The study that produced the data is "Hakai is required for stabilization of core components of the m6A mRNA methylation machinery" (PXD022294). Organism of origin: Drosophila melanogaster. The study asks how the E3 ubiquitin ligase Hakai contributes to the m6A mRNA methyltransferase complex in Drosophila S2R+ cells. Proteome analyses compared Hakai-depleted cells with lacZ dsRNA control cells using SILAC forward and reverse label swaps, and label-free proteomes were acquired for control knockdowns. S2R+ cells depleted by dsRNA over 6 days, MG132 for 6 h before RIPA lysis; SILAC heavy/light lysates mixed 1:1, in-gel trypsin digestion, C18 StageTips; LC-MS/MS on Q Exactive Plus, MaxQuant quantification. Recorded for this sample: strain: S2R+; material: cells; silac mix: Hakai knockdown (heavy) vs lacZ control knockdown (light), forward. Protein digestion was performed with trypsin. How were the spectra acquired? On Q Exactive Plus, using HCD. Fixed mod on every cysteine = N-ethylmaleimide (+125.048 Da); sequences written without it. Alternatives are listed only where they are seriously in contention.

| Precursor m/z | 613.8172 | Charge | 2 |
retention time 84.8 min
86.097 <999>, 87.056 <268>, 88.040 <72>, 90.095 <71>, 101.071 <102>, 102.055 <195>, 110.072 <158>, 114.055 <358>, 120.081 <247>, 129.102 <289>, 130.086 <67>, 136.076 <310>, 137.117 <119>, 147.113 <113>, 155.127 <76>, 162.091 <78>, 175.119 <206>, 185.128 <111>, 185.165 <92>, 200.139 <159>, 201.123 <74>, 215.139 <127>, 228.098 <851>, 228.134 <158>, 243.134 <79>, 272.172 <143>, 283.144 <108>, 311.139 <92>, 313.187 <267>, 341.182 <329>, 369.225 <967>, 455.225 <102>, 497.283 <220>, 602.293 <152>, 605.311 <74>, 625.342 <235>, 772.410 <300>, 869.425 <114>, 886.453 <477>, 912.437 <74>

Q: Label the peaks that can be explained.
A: 175.119 = y1, 272.172 = y2, 369.225 = y3, 497.283 = y4, 625.342 = y5, 772.410 = y6, 886.453 = y7, 114.055 = b1, 228.098 = b2, 341.182 = b3, 455.225 = b4, 602.293 = b5, 869.425 = y7-17, 313.187 = a3, 200.139 = int(NL-28), 228.134 = int(NL), 86.097 = imm L/I, 87.056 = imm N, 101.071 = imm Q, 120.081 = imm F

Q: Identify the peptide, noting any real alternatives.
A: [Acetyl]-ANLNFQQPPR
Conf.: 99%
Lower-ranked matches: -

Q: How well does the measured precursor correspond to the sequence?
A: From the calculated m/z, 613.8175, an error of -0.4 ppm follows.

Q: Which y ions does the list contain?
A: y1, y2, y3, y4, y5, y6 and y7.

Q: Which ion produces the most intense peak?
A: The ion imm L/I accounts for m/z 86.097: the immonium ion of leucine or isoleucine.